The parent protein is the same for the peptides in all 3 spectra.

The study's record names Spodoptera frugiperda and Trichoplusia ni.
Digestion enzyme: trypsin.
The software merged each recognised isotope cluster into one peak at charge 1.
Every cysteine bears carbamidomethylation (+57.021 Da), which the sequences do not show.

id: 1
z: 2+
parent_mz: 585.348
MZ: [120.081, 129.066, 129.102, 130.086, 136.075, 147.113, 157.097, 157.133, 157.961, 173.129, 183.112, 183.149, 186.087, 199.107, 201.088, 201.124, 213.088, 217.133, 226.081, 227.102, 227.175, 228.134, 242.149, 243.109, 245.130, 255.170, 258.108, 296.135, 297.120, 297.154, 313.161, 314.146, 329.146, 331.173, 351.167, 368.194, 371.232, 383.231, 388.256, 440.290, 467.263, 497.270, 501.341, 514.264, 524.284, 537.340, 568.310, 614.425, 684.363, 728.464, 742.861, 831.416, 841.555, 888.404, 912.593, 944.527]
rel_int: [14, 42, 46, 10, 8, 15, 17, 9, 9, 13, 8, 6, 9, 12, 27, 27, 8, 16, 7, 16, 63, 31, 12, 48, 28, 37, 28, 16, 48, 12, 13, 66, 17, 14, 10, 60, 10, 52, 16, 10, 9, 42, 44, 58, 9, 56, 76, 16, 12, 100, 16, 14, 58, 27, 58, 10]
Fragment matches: y1 +K (147.113); y3 +QL (388.256); y4 +I (501.341); y5 +L (614.425); y6 +N (728.464); y7 +L (841.555); y8 +A (912.593); b2 +GA (129.066); b3 +E (258.108); b4 +A (329.146); y1-18 (129.102); y1-17 (130.086); y3-17 (371.232)
Candidate: GAEALNLIQLK - 99%

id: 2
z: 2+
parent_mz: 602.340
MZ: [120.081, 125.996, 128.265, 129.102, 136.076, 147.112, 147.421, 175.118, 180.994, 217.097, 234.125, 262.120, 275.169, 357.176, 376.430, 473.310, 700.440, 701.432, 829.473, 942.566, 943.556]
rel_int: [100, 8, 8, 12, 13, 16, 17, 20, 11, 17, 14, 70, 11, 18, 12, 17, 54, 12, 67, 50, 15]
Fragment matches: y1 +K (147.112); y4 +NLV (473.310); y6 +VQ (700.440); y7 +E (829.473); y8 +L (942.566); b2 +FN (262.120); y1-18 (129.102); a2 (234.125); internal NLE (357.176); imm(F) (120.081)
Candidate: FNLEVQNLVK - 99%

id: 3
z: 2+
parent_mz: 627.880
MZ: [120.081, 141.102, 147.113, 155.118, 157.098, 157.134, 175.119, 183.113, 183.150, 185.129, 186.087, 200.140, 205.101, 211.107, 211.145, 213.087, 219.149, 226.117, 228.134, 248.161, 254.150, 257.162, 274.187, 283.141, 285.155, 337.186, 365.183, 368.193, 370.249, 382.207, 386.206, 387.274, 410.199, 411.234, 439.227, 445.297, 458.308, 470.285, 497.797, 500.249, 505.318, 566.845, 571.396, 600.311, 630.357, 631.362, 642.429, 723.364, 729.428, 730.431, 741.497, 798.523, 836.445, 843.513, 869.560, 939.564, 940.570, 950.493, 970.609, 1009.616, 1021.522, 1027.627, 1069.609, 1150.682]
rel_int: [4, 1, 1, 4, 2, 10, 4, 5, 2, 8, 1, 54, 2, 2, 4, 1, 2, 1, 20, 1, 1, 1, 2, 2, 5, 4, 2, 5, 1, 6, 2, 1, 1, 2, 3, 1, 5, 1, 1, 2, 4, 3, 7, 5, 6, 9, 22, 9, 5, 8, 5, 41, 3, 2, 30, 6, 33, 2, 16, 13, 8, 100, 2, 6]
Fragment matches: y1 +R (175.119); y2 +V (274.187); y3 +I (387.274); y4 +A (458.308); y5 +L (571.396); y6 +A (642.429); y7 +V (741.497); y8 +G (798.523); y9 +A (869.560); y10 +T (970.609); y11 +G (1027.627); b2 +NI (228.134); b3 +G (285.155); b4 +T (386.206); y3-17 (370.249); y11-18 (1009.616); y11-18^2 (505.318); b2-17 (211.107); b4-18 (368.193); b5-18 (439.227); a2 (200.140); a3 (257.162); internal GV (157.098); internal AL-28 (157.134); internal AL (185.129)
Candidate: NIGTAGVALAIVR - 99%

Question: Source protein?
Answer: Phosphoserine aminotransferase (LOC113500574, A0A7E5W997, Trichoplusia ni).

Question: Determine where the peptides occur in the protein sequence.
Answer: FNLEVQNLVK (49-58), NIGTAGVALAIVR (196-208), GAEALNLIQLK (317-327).

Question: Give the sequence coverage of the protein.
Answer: 9%, that is 34 of 364 residues.